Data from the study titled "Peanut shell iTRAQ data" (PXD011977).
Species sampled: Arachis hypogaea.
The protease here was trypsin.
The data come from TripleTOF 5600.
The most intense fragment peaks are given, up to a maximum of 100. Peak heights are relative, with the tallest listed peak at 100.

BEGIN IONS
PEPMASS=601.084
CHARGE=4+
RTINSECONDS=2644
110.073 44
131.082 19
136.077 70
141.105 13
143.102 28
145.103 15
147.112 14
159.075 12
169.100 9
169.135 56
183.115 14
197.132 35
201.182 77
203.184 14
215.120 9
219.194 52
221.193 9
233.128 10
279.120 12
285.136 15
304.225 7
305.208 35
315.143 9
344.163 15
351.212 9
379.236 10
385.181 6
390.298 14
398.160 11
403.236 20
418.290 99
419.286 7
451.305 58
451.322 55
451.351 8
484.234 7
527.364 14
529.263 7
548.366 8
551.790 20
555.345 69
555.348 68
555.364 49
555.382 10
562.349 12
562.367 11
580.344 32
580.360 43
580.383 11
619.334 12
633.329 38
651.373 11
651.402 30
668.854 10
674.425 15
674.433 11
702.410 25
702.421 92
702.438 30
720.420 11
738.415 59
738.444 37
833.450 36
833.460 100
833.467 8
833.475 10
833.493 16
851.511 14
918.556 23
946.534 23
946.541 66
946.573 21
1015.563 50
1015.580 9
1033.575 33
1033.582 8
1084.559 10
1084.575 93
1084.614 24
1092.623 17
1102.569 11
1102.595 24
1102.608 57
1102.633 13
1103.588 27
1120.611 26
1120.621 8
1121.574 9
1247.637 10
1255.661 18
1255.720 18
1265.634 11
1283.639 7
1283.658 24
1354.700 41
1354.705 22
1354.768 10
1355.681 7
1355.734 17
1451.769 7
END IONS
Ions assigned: y1 = 451.322, y2 = 580.360, y3 = 651.402, y4 = 738.444, y5 = 851.511, b1 = 418.290, b2 = 555.348, b3 = 702.421, b4 = 833.467, b5 = 946.541, b6 = 1033.582, b7 = 1120.611, b8 = 1283.658, b9 = 1354.705, b10 = 1451.769, y2-H2O = 562.349, y4-H2O = 720.420, y5-H2O = 833.493, b6-H2O = 1015.563, b7-H2O = 1102.608, b8-H2O 2+ = 633.329, b9-H2O 2+ = 668.854, a1 = 390.298, a2 = 527.364, a3 = 674.433, a5 = 918.556, a7 = 1092.623, immonium H = 110.073, immonium Y = 136.077
Candidates:
- (+304.21)-IHFMLSSYAPVISAEK(+304.21), probability 99%
Mods: an iTRAQ 8-plex tag on the N-terminus and an iTRAQ 8-plex tag on K16 | Molecular formula: C97[13C]14H177N25[15N]2O29S | Share of listed intensity explained: 38% | Backbone bonds with an ion: 15 of 15 | Neutral mass: 2400.307 Da | Residues whose order the peaks leave open: none